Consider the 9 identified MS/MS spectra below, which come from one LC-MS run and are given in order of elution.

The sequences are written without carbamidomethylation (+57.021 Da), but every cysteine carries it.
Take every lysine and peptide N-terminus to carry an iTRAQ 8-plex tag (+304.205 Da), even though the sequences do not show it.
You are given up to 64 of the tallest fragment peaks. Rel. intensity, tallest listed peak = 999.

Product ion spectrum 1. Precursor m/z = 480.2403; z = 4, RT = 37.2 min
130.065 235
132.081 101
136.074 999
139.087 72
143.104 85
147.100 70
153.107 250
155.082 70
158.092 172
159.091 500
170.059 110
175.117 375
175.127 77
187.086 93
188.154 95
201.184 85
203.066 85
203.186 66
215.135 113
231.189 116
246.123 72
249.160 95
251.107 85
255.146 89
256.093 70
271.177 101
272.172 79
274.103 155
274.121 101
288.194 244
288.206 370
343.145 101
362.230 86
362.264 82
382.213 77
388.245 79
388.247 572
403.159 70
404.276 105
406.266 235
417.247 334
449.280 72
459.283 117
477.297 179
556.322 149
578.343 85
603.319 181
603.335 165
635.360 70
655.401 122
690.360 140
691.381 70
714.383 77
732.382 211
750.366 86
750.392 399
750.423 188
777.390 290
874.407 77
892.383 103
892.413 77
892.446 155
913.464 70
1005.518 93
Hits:
  TATGDYIDSSWELR, probability 99%
Mods: only the fixed ones | Mass error: -5.3 ppm | Explained intensity: 55% | Measured neutral mass: 1916.932 Da | Residues the ladder does not order: none
Assignments: 136.074: Y immonium; 158.092: y1-NH3; 159.091: W immonium; 175.117: y1; 203.066: DS internal; 246.123: SW-CO internal; 256.093: TGD-H2O internal; 271.177: y2-NH3; 274.103: TGD internal; 274.121: SW internal; 288.206: y2; 403.159: SWE internal; 406.266: b1; 417.247: y3; 459.283: b2-H2O; 477.297: b2; 578.343: b3; 603.319: y4; 635.360: b4; 690.360: y5; 732.382: b5-H2O; 750.392: b5; 777.390: y6; 874.407: y7-H2O; 892.413: y7; 913.464: b6; 1005.518: y8

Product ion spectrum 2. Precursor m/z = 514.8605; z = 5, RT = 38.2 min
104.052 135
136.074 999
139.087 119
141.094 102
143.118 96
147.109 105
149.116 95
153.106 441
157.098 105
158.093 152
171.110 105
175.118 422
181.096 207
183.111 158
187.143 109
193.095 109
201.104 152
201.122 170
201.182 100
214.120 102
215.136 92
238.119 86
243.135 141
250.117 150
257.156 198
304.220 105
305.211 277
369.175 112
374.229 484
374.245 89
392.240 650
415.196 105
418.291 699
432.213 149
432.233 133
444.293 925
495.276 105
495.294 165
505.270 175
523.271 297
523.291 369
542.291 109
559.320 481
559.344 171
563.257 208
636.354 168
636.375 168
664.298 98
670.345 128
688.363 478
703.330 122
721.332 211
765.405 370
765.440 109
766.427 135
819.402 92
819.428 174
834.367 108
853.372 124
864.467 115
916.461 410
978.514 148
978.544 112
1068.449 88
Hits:
  IPSAVGYQPTLATDMGTMQER, probability 90%
Mods: only the fixed ones | Mass error: -6.3 ppm | Explained intensity: 27% | Measured neutral mass: 2569.266 Da | Residues the ladder does not order: P2-A12, T13-M15, Q19-E20
Assignments: 104.052: M immonium; 136.074: Y immonium; 158.093: y1-NH3; 175.118: y1; 305.211: intact tag; 415.196: y3-NH3; 418.291: b1; 432.213: y3; 563.257: y4; 664.298: y5; 703.330: y6-H2O; 721.332: y6; 834.367: y7-H2O; 1068.449: y9

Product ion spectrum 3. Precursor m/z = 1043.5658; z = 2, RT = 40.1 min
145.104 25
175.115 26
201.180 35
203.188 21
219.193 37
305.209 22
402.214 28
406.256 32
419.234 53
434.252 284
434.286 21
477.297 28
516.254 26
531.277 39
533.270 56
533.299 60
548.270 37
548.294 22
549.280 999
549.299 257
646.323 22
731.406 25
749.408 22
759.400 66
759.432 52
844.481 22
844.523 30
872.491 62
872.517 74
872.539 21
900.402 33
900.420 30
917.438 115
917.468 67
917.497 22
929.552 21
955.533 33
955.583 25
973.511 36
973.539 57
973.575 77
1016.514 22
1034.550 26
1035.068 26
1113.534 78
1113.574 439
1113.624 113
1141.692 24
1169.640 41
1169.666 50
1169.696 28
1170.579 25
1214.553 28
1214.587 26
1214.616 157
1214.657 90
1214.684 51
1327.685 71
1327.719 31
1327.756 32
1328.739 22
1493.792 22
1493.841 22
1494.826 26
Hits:
  EDPLLTPVPASENPFR, probability 99%
Mods: only the fixed ones | Mass error: +5.8 ppm | Explained intensity: 61% | Measured neutral mass: 2085.117 Da | Residues the ladder does not order: P9-E12, P14-F15
Assignments: 175.115: y1; 305.209: intact tag; 402.214: y3-NH3; 406.256: a1; 419.234: y3; 434.252: b1; 516.254: y4-NH3; 531.277: b2-H2O; 533.270: y4; 548.270: y10-H2O++; 549.280: b2; 646.323: b3; 759.432: b4; 872.491: b5; 900.420: y8-NH3; 917.438: y8; 955.533: b6-H2O; 973.539: b6; 1016.514: y9; 1034.550: precursor-H2O++; 1113.574: y10; 1169.666: b8; 1214.616: y11; 1327.685: y12

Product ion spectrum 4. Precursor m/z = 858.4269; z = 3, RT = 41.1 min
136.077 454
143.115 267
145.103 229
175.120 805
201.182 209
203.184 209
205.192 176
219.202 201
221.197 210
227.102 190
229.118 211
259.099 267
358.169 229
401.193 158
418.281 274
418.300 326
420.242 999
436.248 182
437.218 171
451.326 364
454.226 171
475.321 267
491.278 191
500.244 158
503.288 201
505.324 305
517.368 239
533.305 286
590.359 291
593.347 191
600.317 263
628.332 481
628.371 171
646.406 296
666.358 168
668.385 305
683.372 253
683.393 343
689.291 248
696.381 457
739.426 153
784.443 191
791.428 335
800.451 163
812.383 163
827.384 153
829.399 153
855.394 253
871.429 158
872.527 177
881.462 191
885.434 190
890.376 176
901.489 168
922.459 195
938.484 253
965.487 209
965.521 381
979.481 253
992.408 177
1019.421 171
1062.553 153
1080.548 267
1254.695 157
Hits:
  IVEM(ox)GDENATLDGTDVLFTGR, probability 90%
Mods: oxidation on M4 | Mass error: -1.7 ppm | Explained intensity: 18% | Measured neutral mass: 2572.259 Da | Residues the ladder does not order: M4-D6, E7-N8, A9-L11, G13-V16, L17-G20
Assignments: 175.120: y1; 418.300: b1; 517.368: b2; 593.347: y5; 646.406: b3; 683.372: y13++; 965.487: b6; 965.521: y9; 1080.548: y10

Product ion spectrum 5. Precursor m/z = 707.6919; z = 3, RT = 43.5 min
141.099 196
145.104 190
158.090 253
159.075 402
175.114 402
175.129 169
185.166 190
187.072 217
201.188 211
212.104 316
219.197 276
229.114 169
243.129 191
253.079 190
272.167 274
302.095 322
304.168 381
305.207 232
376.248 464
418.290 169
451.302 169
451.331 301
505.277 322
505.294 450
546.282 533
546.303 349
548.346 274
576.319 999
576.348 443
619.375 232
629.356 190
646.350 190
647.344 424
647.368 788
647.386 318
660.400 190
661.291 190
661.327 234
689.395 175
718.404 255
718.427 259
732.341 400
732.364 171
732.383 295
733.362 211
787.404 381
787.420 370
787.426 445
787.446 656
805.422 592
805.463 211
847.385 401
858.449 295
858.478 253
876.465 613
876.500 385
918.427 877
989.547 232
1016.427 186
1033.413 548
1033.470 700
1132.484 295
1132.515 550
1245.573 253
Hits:
  AEAAASALVDADADLEER, probability 99%
Mods: only the fixed ones | Mass error: -0.1 ppm | Explained intensity: 44% | Measured neutral mass: 2120.054 Da | Residues the ladder does not order: V9-D10, L15-R18
Assignments: 158.090: y1-NH3; 159.075: AS internal; 187.072: DA internal; 376.248: b1; 505.294: b2; 546.282: y4; 576.319: b3; 619.375: a4; 629.356: b4-H2O; 647.368: b4; 661.327: y5; 718.404: b5; 732.364: y6; 787.426: b6-H2O; 805.422: b6; 847.385: y7; 858.449: b7-H2O; 876.465: b7; 918.427: y8; 989.547: b8; 1016.427: y9-NH3; 1132.515: y10; 1245.573: y11

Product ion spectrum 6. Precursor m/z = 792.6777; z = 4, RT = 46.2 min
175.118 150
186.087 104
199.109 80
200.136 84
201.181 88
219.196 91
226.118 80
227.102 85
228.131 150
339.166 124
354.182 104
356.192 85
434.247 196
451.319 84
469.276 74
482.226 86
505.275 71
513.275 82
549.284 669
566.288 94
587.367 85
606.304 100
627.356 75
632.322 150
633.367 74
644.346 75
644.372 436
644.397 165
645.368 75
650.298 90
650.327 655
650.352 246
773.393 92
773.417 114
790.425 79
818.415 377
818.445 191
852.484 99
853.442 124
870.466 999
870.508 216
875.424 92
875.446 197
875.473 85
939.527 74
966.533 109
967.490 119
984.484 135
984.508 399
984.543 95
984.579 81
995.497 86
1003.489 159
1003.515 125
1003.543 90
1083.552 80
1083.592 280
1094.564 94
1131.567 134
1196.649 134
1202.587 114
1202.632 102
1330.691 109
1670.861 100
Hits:
  EDTPAGQQAQLNLSTLLVNPEGPTLTR, probability 99%
Mods: only the fixed ones | Mass error: +1.3 ppm | Explained intensity: 64% | Measured neutral mass: 3166.682 Da | Residues the ladder does not order: P4-A5, Q10-L13, S14-L16, G22-T26
Assignments: 175.118: y1; 186.087: GQ internal; 226.118: PAG internal; 227.102: PE internal; 228.131: LN internal; 356.192: QLN internal; 434.247: b1; 469.276: QLNL internal; 482.226: PEGPT internal; 549.284: b2; 627.356: y6-NH3; 632.322: b3-H2O; 644.372: y6; 650.327: b3; 773.417: y7; 790.425: a5; 818.415: b5; 853.442: y8-NH3; 870.466: y8; 875.446: b6; 967.490: y9-NH3; 984.508: y9; 1003.489: b7; 1083.592: y10; 1131.567: b8; 1196.649: y11; 1202.587: b9; 1202.632: y23-NH3++; 1670.861: b13

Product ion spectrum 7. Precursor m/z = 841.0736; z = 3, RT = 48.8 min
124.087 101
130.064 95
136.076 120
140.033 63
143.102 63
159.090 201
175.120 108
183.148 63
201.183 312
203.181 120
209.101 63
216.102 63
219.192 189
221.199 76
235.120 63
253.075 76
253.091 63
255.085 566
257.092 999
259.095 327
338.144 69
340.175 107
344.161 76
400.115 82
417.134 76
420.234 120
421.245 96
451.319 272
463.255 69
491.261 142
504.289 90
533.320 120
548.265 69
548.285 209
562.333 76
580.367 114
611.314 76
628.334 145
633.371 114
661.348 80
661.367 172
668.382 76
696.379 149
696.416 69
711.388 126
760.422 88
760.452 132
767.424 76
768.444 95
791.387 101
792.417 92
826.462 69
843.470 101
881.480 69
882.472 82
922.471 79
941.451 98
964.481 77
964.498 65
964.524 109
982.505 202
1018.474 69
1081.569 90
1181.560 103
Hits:
  DLYANTVLSGGSTM(ox)YPGIADR, probability 90%
Mods: oxidation on M14 | Mass error: -19.2 ppm | Explained intensity: 18% | Measured neutral mass: 2520.199 Da | Residues the ladder does not order: N5-T6, L8-M14, P16-D20
Assignments: 136.076: Y immonium; 175.120: y1; 344.161: y3-NH3; 420.234: b1; 533.320: b2; 611.314: y6-NH3; 628.334: y6; 668.382: a3; 696.379: b3; 767.424: b4; 791.387: y7; 964.498: b6-H2O; 982.505: b6; 1081.569: b7

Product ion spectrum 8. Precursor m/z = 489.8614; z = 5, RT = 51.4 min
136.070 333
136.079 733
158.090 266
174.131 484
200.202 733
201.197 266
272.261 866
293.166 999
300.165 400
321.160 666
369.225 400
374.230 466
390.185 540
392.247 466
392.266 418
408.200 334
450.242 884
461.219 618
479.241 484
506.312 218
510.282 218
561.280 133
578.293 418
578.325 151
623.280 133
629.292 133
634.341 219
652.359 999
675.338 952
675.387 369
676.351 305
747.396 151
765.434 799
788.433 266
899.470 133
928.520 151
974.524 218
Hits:
  SPYLYPLYGLGELPQGFAR, probability 90%
Mods: only the fixed ones | Mass error: -13.9 ppm | Explained intensity: 33% | Measured neutral mass: 2444.271 Da | Residues the ladder does not order: P2-Y3, P6-L10, G11-E12, L13-P14, G16-R19
Assignments: 158.090: y1-NH3; 392.247: b1; 450.242: y4; 479.241: y9-NH3++; 561.280: y5-NH3; 578.293: y5; 634.341: b3-H2O; 652.359: b3; 765.434: b4; 788.433: y7; 899.470: y8-H2O; 928.520: b5; 974.524: y9

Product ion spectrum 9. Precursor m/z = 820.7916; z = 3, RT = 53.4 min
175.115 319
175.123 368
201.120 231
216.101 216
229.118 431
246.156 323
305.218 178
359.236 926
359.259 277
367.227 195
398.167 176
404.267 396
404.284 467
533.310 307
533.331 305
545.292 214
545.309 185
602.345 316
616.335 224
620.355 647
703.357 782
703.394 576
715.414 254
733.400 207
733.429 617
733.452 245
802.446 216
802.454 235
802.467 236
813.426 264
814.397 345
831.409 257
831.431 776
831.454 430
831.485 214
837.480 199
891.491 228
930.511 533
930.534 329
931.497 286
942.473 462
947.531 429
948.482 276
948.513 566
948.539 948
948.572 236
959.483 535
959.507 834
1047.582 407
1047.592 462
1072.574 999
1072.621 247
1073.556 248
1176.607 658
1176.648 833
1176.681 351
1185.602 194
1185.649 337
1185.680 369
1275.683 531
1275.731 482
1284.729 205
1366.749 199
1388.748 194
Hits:
  VESLSQVEVILQQSAADIAR, probability 99%
Mods: only the fixed ones | Mass error: -0.3 ppm | Explained intensity: 49% | Measured neutral mass: 2459.353 Da | Residues the ladder does not order: S5-Q6, Q13-S14, A16-D17, A19-R20
Assignments: 229.118: VE internal; 246.156: y2; 359.236: y3; 404.284: b1; 533.331: b2; 545.309: y5; 602.345: b3-H2O; 616.335: y6; 620.355: b3; 733.429: b4; 802.467: b5-H2O; 813.426: y8-H2O; 814.397: y8-NH3; 831.431: y8; 930.511: b6-H2O; 931.497: b6-NH3; 942.473: y9-NH3; 948.539: b6; 959.483: y9; 1047.592: b7; 1072.574: y10; 1176.648: b8; 1185.649: y11; 1275.731: b9; 1284.729: y12

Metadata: Sample origin: Felis catus. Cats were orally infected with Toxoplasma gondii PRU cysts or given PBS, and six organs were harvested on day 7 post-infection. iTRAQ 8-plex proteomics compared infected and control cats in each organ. Experimental condition: time: 7 days post-infection. The proteins had been digested by trypsin. Acquired on TripleTOF 5600.